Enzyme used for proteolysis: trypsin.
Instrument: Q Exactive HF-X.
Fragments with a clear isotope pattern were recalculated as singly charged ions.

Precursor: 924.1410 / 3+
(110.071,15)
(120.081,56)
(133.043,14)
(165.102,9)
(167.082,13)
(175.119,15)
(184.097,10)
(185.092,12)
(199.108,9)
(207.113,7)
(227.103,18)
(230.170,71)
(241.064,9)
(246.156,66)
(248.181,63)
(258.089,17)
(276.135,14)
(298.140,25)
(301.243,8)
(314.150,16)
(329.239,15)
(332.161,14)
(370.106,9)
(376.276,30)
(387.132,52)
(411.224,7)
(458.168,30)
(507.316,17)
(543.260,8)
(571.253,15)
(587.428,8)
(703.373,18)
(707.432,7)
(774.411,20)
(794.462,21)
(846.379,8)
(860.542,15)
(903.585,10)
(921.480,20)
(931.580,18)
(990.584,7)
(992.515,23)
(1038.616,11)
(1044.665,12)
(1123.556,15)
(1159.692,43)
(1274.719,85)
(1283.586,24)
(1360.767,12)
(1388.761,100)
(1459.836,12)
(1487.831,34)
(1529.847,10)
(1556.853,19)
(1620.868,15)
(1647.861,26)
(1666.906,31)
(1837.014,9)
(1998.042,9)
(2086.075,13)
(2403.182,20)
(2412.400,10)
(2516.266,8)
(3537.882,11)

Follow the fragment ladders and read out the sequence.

Given a precursor m/z of 924.1410 and a charge of 3+, the neutral mass equals 2769.401 Da.

y-ion series, C-terminus onward, starting at 19.018 (water plus a proton):
y1 175.119: +156.101 = R
y2 246.156: +71.037 = A
y ion 703.373: +457.217 = a gap that this step does not resolve
y ion 774.411: +71.038 = A
y ion 921.480: +147.069 = F
y ion 992.515: +71.035 = A
y ion 1123.556: +131.041 = M
y ion 1283.586: +160.030 = C(+57.02)
Between the last y ion and the whole peptide (MH+): 1486.82 = a gap that this step does not resolve

The b series goes from the N-terminus, and its starting value is a proton (1.007):
b1 587.428: +586.421 = K(+229.16) with the terminal +229.16
b3 860.542: +273.114 = possibly C(+57.02) + L/I, or S + W
b4 931.580: +71.038 = A
b5 1044.665: +113.085 = L/I
b6 1159.692: +115.027 = D
b7 1274.719: +115.027 = D
b8 1388.761: +114.042 = N
b9 1487.831: +99.070 = V
b10 1647.861: +160.030 = C(+57.02)

Result: [TMT6plex]-K[TMT6plex]{273.114}ALDDNVC[Carbamidomethyl]MAFA{457.217}AR, incomplete where a mass is shown. L stands for leucine or isoleucine, which have the same mass.

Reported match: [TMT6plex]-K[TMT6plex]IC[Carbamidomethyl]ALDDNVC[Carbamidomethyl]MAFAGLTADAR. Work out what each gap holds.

273.114 = IC[Carbamidomethyl] (calculated 273.115)
457.217 = GLTAD (calculated 457.217)
Total: 2769.402 Da calculated, 2769.401 Da from the precursor.

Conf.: 0.99
Fragment annotation: 120.081 (imm F); 133.043 (imm C(cam)); 175.119 (y1); 230.170 (cleaved tag); 246.156 (y2); 276.135 (internal FAG); 587.428 (b1); 703.373 (y7); 774.411 (y8); 860.542 (b3); 903.585 (a4); 921.480 (y9); 931.580 (b4); 992.515 (y10); 1044.665 (b5); 1123.556 (y11); 1159.692 (b6); 1274.719 (b7); 1283.586 (y12); 1360.767 (a8); 1388.761 (b8); 1459.836 (a9); 1487.831 (b9); 1647.861 (b10)